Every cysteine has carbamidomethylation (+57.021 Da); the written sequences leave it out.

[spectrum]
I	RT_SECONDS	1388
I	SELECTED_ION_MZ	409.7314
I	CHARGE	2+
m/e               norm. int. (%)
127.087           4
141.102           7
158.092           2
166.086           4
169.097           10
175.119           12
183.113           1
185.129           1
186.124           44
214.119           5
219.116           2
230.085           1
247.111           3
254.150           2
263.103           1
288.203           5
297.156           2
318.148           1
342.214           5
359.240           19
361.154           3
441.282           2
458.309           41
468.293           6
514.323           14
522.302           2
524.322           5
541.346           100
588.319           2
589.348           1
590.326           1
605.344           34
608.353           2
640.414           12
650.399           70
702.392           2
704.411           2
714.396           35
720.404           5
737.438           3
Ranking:
1. NVM[Oxidation]VALR (very high, 99%)
Calculated monoisotopic mass: 817.4480 Da
Bonds covered: 6 of 6
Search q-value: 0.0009
Observed mass: 817.448 Da
Matched peaks: 175.119 y(1), 288.203 y(2), 359.240 y(3), 458.309 y(4), 605.344 y(5), 704.411 y(6), 214.119 b(2), 361.154 b(3), 158.092 y(1)-NH3, 342.214 y(3)-NH3, 441.282 y(4)-NH3, 541.346 y(5)-CH4SO, 588.319 y(5)-NH3, 640.414 y(6)-CH4SO, 297.156 b(3)-CH4SO, 186.124 a(2), 318.148 internal M[Oxidation]VA

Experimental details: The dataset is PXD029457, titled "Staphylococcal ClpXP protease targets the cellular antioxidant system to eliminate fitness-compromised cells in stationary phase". Sample species: Staphylococcus aureus. Proteins were digested with trypsin. Instrument: Orbitrap Fusion Lumos.